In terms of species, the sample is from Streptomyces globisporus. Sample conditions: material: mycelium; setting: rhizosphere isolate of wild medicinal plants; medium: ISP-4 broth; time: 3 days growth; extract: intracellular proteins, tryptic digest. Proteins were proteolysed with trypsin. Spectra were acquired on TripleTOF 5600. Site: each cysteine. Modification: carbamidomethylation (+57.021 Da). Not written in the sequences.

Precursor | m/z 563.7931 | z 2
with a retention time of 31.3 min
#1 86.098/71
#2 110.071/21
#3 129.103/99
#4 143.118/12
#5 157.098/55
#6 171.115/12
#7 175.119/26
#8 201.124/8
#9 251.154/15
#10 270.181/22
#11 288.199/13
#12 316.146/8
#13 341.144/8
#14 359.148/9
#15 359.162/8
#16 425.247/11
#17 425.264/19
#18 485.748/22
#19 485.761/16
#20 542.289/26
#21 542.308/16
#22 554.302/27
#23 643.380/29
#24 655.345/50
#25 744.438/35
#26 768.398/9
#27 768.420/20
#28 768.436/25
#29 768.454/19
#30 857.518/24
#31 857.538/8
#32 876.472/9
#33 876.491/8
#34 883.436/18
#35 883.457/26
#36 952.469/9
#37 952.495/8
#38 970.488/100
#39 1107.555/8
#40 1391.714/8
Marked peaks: imm(L/I) = 86.098 | imm(H) = 110.071 | a1 = 129.103 | b1 = 157.098 | y1 = 175.119 | y2 = 288.199 | internal-SDL = 316.146 | b3-18 = 341.144 | b3 = 359.162 | y3 = 425.264 | y8^2+ = 485.748 | y4 = 554.302 | y5 = 655.345 | y6 = 768.436 | y7 = 883.457 | b8 = 952.469 | y8-18 = 952.495 | y8 = 970.488
Top hit: [Carbamyl]-ISDLTEHLR
Conf.: 0.90
Mods: carbamylation on the N-terminus; Formula: C47H79N15O17; Error: -5.5 ppm; Explained intensity: 64%; Backbone bonds with an ion: 8 of 8; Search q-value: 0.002; Species: Streptomyces globisporus; Precursor neutral mass: 1125.572 Da